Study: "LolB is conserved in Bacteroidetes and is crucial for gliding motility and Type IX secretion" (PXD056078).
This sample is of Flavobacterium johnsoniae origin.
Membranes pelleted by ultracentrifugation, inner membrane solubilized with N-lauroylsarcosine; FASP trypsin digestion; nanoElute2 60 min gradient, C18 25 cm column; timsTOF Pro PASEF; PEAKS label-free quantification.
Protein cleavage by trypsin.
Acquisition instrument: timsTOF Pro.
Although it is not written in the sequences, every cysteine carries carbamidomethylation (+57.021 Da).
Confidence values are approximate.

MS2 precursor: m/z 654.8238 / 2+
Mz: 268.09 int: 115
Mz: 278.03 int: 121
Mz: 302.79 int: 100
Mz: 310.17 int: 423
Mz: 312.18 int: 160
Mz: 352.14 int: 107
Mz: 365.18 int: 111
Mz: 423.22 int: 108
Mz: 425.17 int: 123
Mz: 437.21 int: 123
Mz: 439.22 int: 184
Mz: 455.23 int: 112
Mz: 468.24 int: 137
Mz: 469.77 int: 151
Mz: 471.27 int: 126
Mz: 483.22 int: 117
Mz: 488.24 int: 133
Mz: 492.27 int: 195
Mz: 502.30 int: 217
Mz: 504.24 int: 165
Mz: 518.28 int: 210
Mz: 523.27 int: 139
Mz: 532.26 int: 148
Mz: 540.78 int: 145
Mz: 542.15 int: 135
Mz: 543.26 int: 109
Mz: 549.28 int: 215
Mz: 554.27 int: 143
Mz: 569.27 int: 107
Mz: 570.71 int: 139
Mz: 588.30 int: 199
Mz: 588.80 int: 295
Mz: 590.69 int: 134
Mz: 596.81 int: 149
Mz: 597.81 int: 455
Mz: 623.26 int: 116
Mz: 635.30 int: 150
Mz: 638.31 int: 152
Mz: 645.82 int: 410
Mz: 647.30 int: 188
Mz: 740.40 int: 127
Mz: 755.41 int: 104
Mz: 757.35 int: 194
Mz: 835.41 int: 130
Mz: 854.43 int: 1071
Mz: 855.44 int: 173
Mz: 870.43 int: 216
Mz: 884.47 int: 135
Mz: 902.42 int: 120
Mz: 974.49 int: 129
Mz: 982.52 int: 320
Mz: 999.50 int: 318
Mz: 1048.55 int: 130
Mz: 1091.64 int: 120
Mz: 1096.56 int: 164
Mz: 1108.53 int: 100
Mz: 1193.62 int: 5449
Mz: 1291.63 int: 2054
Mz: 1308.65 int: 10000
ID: DPNKSNTLEYK
Assignment confidence: 99%
Modifications: none; Precursor error: -2.1 ppm; Matched intensity: 69%; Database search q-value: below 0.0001; Neutral mass: 1307.633 Da
Peak labels:
Mz: 268.09 int: 115 annotation: unassigned
Mz: 278.03 int: 121 annotation: unassigned
Mz: 302.79 int: 100 annotation: unassigned
Mz: 310.17 int: 423 annotation: y2
Mz: 312.18 int: 160 annotation: unassigned
Mz: 352.14 int: 107 annotation: unassigned
Mz: 365.18 int: 111 annotation: unassigned
Mz: 423.22 int: 108 annotation: unassigned
Mz: 425.17 int: 123 annotation: unassigned
Mz: 437.21 int: 123 annotation: b4-H2O
Mz: 439.22 int: 184 annotation: y3
Mz: 455.23 int: 112 annotation: b4
Mz: 468.24 int: 137 annotation: unassigned
Mz: 469.77 int: 151 annotation: unassigned
Mz: 471.27 int: 126 annotation: unassigned
Mz: 483.22 int: 117 annotation: unassigned
Mz: 488.24 int: 133 annotation: unassigned
Mz: 492.27 int: 195 annotation: unassigned
Mz: 502.30 int: 217 annotation: unassigned
Mz: 504.24 int: 165 annotation: unassigned
Mz: 518.28 int: 210 annotation: unassigned
Mz: 523.27 int: 139 annotation: unassigned
Mz: 532.26 int: 148 annotation: unassigned
Mz: 540.78 int: 145 annotation: unassigned
Mz: 542.15 int: 135 annotation: unassigned
Mz: 543.26 int: 109 annotation: unassigned
Mz: 549.28 int: 215 annotation: unassigned
Mz: 554.27 int: 143 annotation: unassigned
Mz: 569.27 int: 107 annotation: unassigned
Mz: 570.71 int: 139 annotation: unassigned
Mz: 588.30 int: 199 annotation: y10-H2O(2+)
Mz: 588.80 int: 295 annotation: y10-NH3(2+)
Mz: 590.69 int: 134 annotation: unassigned
Mz: 596.81 int: 149 annotation: unassigned
Mz: 597.81 int: 455 annotation: unassigned
Mz: 623.26 int: 116 annotation: unassigned
Mz: 635.30 int: 150 annotation: unassigned
Mz: 638.31 int: 152 annotation: unassigned
Mz: 645.82 int: 410 annotation: precursor-H2O(2+)
Mz: 647.30 int: 188 annotation: unassigned
Mz: 740.40 int: 127 annotation: unassigned
Mz: 755.41 int: 104 annotation: unassigned
Mz: 757.35 int: 194 annotation: b7
Mz: 835.41 int: 130 annotation: unassigned
Mz: 854.43 int: 1071 annotation: y7
Mz: 855.44 int: 173 annotation: unassigned
Mz: 870.43 int: 216 annotation: b8
Mz: 884.47 int: 135 annotation: unassigned
Mz: 902.42 int: 120 annotation: unassigned
Mz: 974.49 int: 129 annotation: unassigned
Mz: 982.52 int: 320 annotation: y8
Mz: 999.50 int: 318 annotation: unassigned
Mz: 1048.55 int: 130 annotation: unassigned
Mz: 1091.64 int: 120 annotation: unassigned
Mz: 1096.56 int: 164 annotation: y9
Mz: 1108.53 int: 100 annotation: unassigned
Mz: 1193.62 int: 5449 annotation: y10
Mz: 1291.63 int: 2054 annotation: unassigned
Mz: 1308.65 int: 10000 annotation: precursor